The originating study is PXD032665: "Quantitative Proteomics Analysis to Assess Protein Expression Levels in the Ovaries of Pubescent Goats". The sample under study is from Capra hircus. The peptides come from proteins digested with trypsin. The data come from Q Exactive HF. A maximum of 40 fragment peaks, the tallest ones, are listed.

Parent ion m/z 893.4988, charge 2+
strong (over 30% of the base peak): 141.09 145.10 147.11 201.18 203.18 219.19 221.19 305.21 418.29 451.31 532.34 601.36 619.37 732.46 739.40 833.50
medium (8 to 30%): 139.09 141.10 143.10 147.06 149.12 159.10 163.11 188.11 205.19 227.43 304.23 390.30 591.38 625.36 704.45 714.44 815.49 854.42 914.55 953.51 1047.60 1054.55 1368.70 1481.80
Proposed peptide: [iTRAQ8plex]-INSITVDNC[Propionamide]K[iTRAQ8plex]
How sure: good
Elemental formula: C62[13C]14H132N20[15N]2O24S
Calculated monoisotopic mass: 1784.9916 Da
Precursor error: -4.8 ppm
Intensity explained: 49%
Order not fixed by the main ion series: none
Annotated peaks: 451.31 y1; 625.36 y2; 739.40 y3; 854.42 y4; 953.51 y5; 1054.55 y6; 1368.70 y9; 418.29 b1; 532.34 b2; 619.37 b3; 732.46 b4; 833.50 b5; 1047.60 b7; 601.36 b3-H2O; 714.44 b4-H2O; 815.49 b5-H2O; 914.55 b6-H2O; 390.30 a1; 591.38 a3; 704.45 a4